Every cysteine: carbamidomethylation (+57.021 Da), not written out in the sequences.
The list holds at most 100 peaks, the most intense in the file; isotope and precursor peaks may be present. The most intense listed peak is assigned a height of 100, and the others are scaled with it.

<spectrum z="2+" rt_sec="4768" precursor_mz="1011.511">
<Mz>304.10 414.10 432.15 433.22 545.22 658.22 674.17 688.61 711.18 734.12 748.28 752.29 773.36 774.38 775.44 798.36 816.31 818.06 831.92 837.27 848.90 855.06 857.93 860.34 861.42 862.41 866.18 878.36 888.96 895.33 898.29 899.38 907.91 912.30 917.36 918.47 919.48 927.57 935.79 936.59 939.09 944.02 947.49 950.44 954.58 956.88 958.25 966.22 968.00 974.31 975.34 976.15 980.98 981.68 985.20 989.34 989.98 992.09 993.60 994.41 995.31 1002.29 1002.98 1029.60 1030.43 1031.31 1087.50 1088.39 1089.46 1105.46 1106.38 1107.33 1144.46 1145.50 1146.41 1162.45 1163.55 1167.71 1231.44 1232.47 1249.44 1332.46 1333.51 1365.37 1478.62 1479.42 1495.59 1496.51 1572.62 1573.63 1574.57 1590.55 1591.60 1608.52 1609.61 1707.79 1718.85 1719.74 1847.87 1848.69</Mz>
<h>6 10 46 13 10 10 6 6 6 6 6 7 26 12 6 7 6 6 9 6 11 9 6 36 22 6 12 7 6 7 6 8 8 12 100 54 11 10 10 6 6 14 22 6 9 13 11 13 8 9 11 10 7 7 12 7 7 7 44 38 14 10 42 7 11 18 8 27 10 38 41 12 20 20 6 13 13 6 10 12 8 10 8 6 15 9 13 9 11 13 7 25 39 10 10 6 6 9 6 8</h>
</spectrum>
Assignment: NTVVIM(+31.99)TSNLGSDLIQER [90%]
Modified residues: dioxidation on M6
Elemental formula: C83H144N24O32S
Share of listed intensity explained: 50%
Backbone bonds with an ion: 16 of 17
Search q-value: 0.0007
Source protein: Chaperone protein ClpB (clpB, P63285)
Taxon: Escherichia coli
Measured neutral mass: 2021.007 Da
Residues the ladder does not order: T2-V3
Annotated peaks:
y2 304.10
y3 432.15
y4 545.22
y5 658.22
y6 773.36
y7 860.34
y8 917.36
y9 1030.43
y10 1144.46
y11 1231.44
y12 1332.46
y13 1495.59
y13^2 748.28
y15 1707.79
y17^2 954.58
b4 414.10
b8 878.36
b10 1105.46
b11 1162.45
b12 1249.44
b16 1718.85
b17 1847.87
y8-H2O 899.38
y13-NH3 1478.62
b9-H2O 974.31
b9-NH3 975.34
b10-H2O 1087.50
b10-NH3 1088.39
b12-NH3 1232.47
b15-H2O 1572.62
b15-NH3 1573.63
p-H2O^2 1002.29
y3 M+1 433.22
y6 M+1 774.38
y7 M+1 861.42
y8 M+1 918.47
b10-NH3 M+1 1089.46
y12 M+1 1333.51
y13-NH3 M+1 1479.42
y13 M+1 1496.51
b15-NH3 M+1 1574.57
b17 M+1 1848.69

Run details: The sample comes from Escherichia coli. Sample details: method: C18 nanoLC, Orbitrap Fusion Lumos, positive mode, DDA CID. Digestion: trypsin. Acquired with CID fragmentation. MS2 resolution: low (0.5 m/z tolerance).